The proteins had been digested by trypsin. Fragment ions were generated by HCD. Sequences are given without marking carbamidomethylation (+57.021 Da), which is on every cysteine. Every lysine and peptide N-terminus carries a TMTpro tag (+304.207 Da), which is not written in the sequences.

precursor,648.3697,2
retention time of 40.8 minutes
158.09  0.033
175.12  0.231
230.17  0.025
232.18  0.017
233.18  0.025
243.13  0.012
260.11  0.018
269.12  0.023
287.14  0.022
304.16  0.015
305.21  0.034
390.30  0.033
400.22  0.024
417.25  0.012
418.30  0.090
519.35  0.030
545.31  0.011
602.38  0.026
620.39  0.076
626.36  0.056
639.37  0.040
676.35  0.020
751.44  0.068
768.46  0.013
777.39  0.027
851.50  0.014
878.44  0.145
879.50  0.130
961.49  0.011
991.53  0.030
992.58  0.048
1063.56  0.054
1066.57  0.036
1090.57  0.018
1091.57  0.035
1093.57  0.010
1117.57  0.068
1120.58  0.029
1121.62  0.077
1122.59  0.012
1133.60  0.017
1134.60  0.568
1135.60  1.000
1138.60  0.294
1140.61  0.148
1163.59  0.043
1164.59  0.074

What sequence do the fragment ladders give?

At charge 2+, a precursor m/z of 648.3697 gives a neutral mass of 1294.725 Da.

y series, C-terminal residue first, counted from water plus a proton (19.018):
y1 175.12: +156.10 = R
y2 304.16: +129.04 = E
y3 417.25: +113.09 = L/I
y4 545.31: +128.06 = Q
y5 676.35: +131.04 = M
y6 777.39: +101.04 = T
y7 878.44: +101.05 = T
What remains between the final y ion and the whole peptide (MH+)? 417.29 = L/I with the terminal +304.21

b series from the N-terminal end, starting value H+ (1.007):
b1 418.30: +417.29 = L/I with the terminal +304.21
b2 519.35: +101.05 = T
b3 620.39: +101.04 = T
b4 751.44: +131.05 = M
b5 879.50: +128.06 = Q
b6 992.58: +113.08 = L/I
b7 1121.62: +129.04 = E
Last b ion to whole peptide (MH+, less water): 156.10 = R

ITTMQLER is the matched peptide, and its calculated mass is 1294.724 Da. The mass differences alone cannot distinguish L from I.

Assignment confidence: very strong
Annotated peaks: 175.12 = y1, 304.16 = y2, 417.25 = y3, 545.31 = y4, 676.35 = y5, 777.39 = y6, 878.44 = y7, 418.30 = b1, 519.35 = b2, 620.39 = b3, 751.44 = b4, 879.50 = b5, 992.58 = b6, 1121.62 = b7, 158.09 = y1-NH3, 287.14 = y2-NH3, 400.22 = y3-NH3, 602.38 = b3-H2O, 390.30 = a1, 851.50 = a5, 639.37 = precursor-H2O²⁺, 305.21 = intact tag